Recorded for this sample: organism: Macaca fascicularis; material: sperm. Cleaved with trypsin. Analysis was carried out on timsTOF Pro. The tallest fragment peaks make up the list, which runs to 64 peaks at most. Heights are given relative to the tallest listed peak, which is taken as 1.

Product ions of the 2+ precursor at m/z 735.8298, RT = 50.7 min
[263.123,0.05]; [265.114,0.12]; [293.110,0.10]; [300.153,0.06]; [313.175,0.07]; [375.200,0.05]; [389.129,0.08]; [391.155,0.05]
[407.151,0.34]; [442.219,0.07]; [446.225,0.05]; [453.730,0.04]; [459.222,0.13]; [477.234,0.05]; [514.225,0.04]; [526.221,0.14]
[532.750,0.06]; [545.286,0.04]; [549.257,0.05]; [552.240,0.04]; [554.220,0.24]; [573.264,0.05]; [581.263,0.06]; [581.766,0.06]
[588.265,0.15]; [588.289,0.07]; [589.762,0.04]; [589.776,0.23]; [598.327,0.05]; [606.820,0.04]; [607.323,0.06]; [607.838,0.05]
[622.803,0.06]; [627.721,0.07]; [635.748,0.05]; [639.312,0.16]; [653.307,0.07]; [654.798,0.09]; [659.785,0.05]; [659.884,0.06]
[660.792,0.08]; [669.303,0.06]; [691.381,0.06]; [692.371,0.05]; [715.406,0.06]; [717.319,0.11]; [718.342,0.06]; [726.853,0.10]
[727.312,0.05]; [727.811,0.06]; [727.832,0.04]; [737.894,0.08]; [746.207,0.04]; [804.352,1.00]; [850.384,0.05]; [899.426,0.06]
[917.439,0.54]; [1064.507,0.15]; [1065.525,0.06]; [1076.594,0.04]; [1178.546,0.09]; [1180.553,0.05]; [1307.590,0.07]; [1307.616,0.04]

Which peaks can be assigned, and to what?
588.29 [y4]; 717.32 [y5 +E]; 804.35 [y6 +S]; 917.44 [y7 +I]; 459.22 [y7 2+]; 1064.51 [y8 +F]; 1178.55 [y9 +N]; 589.78 [y9 2+]; 1307.59 [y10 +E]; 293.11 [b2 +YE]; 407.15 [b3 +N]; 554.22 [b4 +F]; 899.43 [y7-H2O]; 581.26 [y9-NH3 2+]; 265.11 [a2]; 526.22 [a4]; 727.31 [parent-NH3 2+]; 375.20 [internal-NFI]; 391.16 [internal-ENF]; 581.77 [y9-NH3 2+ 13C]; 727.81 [parent-NH3 2+ 13C]

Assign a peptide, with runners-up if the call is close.
* YENFISEFEHR (secure)

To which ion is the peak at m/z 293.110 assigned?
m/z 293.110 represents b2, namely the first 2 residues (YE), charge 1+.

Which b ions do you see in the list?
b2, b3 and b4.